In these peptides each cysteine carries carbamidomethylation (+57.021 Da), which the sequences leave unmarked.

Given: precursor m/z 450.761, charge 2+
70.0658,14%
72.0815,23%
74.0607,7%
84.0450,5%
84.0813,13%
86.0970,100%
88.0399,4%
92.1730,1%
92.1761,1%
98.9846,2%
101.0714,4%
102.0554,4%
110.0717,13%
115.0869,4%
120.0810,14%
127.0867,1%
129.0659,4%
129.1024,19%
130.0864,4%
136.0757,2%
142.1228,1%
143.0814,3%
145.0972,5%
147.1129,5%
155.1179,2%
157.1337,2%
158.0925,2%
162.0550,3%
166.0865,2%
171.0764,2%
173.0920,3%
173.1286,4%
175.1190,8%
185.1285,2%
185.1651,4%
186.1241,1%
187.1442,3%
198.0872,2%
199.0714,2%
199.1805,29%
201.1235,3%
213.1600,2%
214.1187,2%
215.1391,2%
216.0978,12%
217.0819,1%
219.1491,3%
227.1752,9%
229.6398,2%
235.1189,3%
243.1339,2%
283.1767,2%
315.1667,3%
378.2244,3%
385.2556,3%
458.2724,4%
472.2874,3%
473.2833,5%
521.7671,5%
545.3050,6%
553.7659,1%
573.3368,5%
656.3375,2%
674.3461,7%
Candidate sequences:
  LLESPVSR (prob. 0.98)
Molecular formula: C39H69N11O13
Theoretical neutral mass: 899.5076 Da
Intensity explained: 54%
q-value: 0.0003
From protein: Chromosome partitioning protein ParB (VSAL_I0059, B6EP08)
Residues: 205-212
Order not fixed by the main ion series: P5-S7
Identified fragments:
ion	m/z
y1	175.1190
y4	458.2724
y4(2+)	229.6398
y5	545.3050
y6	674.3461
b2	227.1752
y1-17	158.0925
y6-18	656.3375
a2	199.1805
int ES-18	199.0714
int LE-28	215.1391
int ES	217.0819
int LE	243.1339
imm P	70.0658
imm V	72.0815
imm E-18	84.0450
imm L/I	86.0970
imm E	102.0554

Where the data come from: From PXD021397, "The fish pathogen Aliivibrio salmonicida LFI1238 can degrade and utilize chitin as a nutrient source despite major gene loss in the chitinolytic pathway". Source species: Aliivibrio salmonicida LFI1238. Recorded for this sample: strain: LFI1238; medium: minimal medium with 1% beta-chitin as sole carbon source; time: mid-exponential phase. The digesting enzyme was trypsin. The mass spectrometer used was Q Exactive, with HCD as the fragmentation method.